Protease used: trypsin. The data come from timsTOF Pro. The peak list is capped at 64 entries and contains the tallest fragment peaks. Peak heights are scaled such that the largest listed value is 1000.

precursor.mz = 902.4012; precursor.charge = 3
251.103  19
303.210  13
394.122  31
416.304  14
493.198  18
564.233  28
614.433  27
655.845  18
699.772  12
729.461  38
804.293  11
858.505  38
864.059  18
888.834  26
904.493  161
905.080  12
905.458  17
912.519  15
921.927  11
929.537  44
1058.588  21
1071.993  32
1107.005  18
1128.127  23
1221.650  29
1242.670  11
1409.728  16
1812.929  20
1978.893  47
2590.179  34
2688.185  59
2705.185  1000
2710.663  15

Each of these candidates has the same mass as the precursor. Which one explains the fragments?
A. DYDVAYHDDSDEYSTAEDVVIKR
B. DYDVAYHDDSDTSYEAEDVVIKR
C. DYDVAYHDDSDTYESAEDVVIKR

DYDVAYHDDSDTSYEAEDVVIKR, candidate B. In terms of matched b and y ions, the counts are 14 for A, 16 for B and 14 for C.

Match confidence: 0.99
Ions assigned: 2705.185 is precursor, 1978.893 is y17, 929.537 is y8, 858.505 is y7, 729.461 is y6, 2590.179 is y22, 394.122 is b3, 1221.650 is y10, 564.233 is b5, 614.433 is y5, 888.834 is b15(2+), 1058.588 is y9, 251.103 is a2, 493.198 is b4, 1107.005 is y19(2+), 864.059 is y22(3+), 1409.728 is y12, 912.519 is y8-NH3, 416.304 is y3, 303.210 is y2